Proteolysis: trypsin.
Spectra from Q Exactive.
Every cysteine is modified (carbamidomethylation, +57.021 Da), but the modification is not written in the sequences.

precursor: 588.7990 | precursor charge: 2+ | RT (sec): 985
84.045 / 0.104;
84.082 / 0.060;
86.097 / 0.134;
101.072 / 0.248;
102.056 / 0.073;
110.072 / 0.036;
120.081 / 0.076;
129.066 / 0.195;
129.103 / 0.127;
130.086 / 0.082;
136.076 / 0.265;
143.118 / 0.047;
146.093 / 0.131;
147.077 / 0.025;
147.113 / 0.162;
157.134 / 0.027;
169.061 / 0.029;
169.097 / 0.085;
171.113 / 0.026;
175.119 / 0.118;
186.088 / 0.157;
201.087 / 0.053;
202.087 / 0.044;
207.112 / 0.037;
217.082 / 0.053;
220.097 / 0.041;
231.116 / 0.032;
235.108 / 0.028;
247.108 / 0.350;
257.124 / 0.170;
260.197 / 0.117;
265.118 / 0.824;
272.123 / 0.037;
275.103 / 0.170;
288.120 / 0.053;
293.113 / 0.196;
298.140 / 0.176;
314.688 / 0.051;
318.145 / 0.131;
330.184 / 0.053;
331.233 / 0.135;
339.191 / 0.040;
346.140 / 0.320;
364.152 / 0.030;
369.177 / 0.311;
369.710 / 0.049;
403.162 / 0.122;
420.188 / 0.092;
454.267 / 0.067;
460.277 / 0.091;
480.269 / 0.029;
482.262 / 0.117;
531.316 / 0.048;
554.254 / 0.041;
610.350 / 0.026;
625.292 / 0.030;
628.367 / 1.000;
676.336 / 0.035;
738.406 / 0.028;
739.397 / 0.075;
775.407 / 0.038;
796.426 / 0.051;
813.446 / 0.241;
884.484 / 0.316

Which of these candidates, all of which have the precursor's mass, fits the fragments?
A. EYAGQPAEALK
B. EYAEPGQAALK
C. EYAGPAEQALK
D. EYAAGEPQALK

A = EYAGQPAEALK.

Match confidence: 0.99
Fragment ions:
  84.045 Imm-E-H2O
  84.082 Imm-K-NH3
  86.097 Imm-L/I
  101.072 Imm-Q
  102.056 a1
  129.066 int AG
  129.103 y1-H2O
  130.086 y1-NH3
  136.076 Imm-Y
  147.113 y1
  169.097 int PA
  186.088 int GQ
  201.087 int AE
  207.112 int YA-CO
  235.108 int YA
  257.124 int AGQ
  260.197 y2
  265.118 a2
  272.123 int AEA
  275.103 b2-H2O
  293.113 b2
  298.140 int PAE
  314.688 y6++
  331.233 y3
  346.140 b3-H2O
  364.152 b3
  369.177 int PAEA
  369.710 y7-H2O++
  403.162 b4-H2O
  420.188 int YAGQ
  460.277 y4
  482.262 int PAEAL
  531.316 y5
  628.367 y6
  739.397 y7-NH3
  796.426 y8-NH3
  813.446 y8
  884.484 y9